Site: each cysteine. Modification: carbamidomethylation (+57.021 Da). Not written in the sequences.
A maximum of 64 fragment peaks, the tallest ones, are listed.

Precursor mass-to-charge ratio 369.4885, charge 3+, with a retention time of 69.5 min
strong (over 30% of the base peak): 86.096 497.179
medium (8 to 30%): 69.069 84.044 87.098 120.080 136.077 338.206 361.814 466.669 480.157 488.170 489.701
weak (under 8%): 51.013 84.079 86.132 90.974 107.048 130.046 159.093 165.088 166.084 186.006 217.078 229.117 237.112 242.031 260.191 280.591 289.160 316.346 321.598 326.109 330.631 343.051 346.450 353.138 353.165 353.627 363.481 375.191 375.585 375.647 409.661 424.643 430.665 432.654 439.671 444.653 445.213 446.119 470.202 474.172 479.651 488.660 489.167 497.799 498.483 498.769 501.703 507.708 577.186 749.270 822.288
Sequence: unknown
Measured neutral mass: 1105.444 Da

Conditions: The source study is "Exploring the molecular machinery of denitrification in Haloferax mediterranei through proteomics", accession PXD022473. Sample: Haloferax mediterranei ATCC 33500. The study characterises the membrane proteome of the haloarchaeon Haloferax mediterranei grown anaerobically with nitrate (denitrifying conditions). Membranes were solubilised with Triton X-100 into micelles, which were enriched for denitrification enzymes by two anion-exchange chromatography steps, and the crude extract and eluates were analysed by LC-MS/MS. Sample conditions: strain: R-4 (ATCC 33500); material: membrane fraction (detergent micelles); genotype: wild type; treatment: anaerobic with 50 mM nitrate (denitrifying); time: 6 days anaerobic incubation; medium: 20% salt water with 0.5% yeast extract; extract: Triton X-100 solubilised membrane proteins; method: reversed-phase peptide LC, positive ESI QTOF, Auto MS/MS. The protein sample was treated with trypsin for digestion. MS/MS fragmentation: CID.